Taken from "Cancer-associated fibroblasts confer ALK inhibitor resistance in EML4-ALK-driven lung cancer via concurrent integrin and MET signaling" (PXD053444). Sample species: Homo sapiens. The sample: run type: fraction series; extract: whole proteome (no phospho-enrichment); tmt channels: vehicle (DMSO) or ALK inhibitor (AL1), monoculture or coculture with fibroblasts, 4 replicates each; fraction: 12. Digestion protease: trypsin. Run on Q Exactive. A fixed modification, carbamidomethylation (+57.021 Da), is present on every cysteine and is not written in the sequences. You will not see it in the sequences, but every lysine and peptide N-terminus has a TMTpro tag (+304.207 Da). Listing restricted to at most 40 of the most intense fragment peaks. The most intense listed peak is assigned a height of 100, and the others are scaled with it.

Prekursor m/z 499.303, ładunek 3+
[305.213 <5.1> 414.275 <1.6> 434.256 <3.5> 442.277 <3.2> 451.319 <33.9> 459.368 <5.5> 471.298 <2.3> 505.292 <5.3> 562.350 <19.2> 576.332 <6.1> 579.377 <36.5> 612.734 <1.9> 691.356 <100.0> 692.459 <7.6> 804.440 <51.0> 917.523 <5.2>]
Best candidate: EAADIIQK
Match confidence: near certain
PTMs: only the fixed ones
Chemical formula: C54[13C]14H116N12[15N]4O20
Bonds covered: 7 of 7
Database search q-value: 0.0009
From protein: Exocyst complex component 5 (EXOC5, O00471)
Protein's organism: Homo sapiens
What each peak is: whole tag at 305.21, b1 at 434.26, y1 at 451.32, b2 at 505.29, y2-NH3 at 562.35, b3 at 576.33, y2 at 579.38, b4 at 691.36, y3 at 692.46, b5 at 804.44, b6 at 917.52